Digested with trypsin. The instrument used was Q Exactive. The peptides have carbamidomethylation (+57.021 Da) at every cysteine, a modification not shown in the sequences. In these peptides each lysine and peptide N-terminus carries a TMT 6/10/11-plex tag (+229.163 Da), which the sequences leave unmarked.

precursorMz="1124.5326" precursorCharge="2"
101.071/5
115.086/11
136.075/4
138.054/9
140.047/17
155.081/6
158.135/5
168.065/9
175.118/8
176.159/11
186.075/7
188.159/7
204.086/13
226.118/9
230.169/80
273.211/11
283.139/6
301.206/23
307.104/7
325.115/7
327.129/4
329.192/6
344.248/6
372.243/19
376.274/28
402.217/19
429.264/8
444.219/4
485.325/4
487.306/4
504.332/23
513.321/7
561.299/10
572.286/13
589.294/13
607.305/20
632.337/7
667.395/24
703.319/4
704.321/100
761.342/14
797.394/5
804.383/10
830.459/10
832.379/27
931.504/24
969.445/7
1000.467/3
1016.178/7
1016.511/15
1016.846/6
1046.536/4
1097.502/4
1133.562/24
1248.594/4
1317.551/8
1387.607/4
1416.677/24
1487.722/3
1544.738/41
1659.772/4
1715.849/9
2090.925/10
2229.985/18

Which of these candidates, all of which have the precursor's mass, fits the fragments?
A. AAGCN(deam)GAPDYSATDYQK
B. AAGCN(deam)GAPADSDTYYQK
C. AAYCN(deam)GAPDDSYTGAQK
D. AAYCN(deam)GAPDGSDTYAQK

The answer is B.

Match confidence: very high
Fragment assignments:
m/z 101.071: Imm-Q
m/z 136.075: Imm-Y
m/z 226.118: int(GAP)
m/z 230.169: tag ion
m/z 273.211: a(1)
m/z 301.206: b(1)
m/z 344.248: a(2)
m/z 372.243: b(2)
m/z 376.274: y(1)
m/z 429.264: b(3)
m/z 487.306: y(2)-17
m/z 504.332: y(2)
m/z 561.299: a(4)
m/z 589.294: b(4)
m/z 667.395: y(3)
m/z 704.321: b(5)
m/z 761.342: b(6)
m/z 804.383: a(7)
m/z 830.459: y(4)
m/z 832.379: b(7)
m/z 931.504: y(5)
m/z 1000.467: b(9)
m/z 1046.536: y(6)
m/z 1133.562: y(7)
m/z 1248.594: y(8)
m/z 1317.551: b(12)
m/z 1416.677: y(10)
m/z 1487.722: y(11)
m/z 1544.738: y(12)
m/z 1659.772: y(13)